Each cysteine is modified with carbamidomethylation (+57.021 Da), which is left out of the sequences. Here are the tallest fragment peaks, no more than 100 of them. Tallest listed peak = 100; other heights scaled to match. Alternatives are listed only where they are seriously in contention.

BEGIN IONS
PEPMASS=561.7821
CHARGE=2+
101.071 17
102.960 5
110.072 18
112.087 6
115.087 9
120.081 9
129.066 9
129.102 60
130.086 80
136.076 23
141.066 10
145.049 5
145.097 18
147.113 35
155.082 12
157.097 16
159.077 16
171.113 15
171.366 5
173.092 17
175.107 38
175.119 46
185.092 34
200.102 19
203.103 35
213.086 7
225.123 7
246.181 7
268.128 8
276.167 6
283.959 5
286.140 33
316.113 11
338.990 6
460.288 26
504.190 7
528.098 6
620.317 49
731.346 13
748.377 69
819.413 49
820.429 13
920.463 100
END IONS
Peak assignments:
175.12	y1
276.17	y2
460.29	y4
620.32	y5
748.38	y6
819.41	y7
920.46	y8
203.10	b2
731.35	y6-NH3
185.09	b2-H2O
286.14	b3-H2O
175.11	a2
145.10	int TA-CO
155.08	int TA-H2O
173.09	int TA
200.10	int AQ
101.07	Q immonium
112.09	R-NH3 immonium
Top candidate: TTTAQCALTR
Confidence: 99%
Runners-up: nothing close
Mods: only the fixed ones | Formula: C44H79N15O17S | Precursor error: -0.2 ppm | Share of listed intensity explained: 60% | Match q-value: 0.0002 | Order not fixed by the main ion series: A7-L8

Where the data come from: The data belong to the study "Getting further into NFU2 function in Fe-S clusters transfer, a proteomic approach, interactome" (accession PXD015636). Sample species: Arabidopsis thaliana. Sample conditions: material: aerial tissues of seedlings; time: 2 weeks old; extract: anti-GFP co-immunoprecipitation after formaldehyde crosslinking. The enzyme used for digestion was trypsin. Instrument for these spectra: Q Exactive. Fragments with a clear isotope pattern were recalculated as singly charged ions.